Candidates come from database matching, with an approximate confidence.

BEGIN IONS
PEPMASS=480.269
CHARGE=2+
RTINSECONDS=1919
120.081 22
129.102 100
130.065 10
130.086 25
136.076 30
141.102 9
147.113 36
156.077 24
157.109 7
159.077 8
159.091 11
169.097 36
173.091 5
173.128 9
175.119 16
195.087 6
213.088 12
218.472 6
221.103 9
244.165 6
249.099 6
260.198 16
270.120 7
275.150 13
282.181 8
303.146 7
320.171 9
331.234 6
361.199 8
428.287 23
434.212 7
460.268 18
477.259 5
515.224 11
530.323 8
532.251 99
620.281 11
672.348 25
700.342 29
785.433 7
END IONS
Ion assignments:
y1+ +K 147.113
y2+ +I 260.198
y3+ +A 331.234
y4+ +P 428.287
b2+ +RY 320.171
b4+ +PD 532.251
b6+ +PA 700.342
y1-H2O+ 129.102
y1-NH3+ 130.086
b2-NH3+ 303.146
b4-NH3+ 515.224
a6+ 672.348
internal-PA-CO 141.102
internal-PA 169.097
internal-PD 213.088
internal-PAI 282.181
imm. Y 136.076
Leading candidate: RYPDPAIK, probability 0.99
Mods: none
Explained intensity: 68%
Cleavages seen: 5 of 7

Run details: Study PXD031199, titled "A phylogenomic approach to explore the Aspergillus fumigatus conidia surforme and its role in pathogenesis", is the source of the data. Digestion protease: trypsin. Source instrument: Q Exactive HF.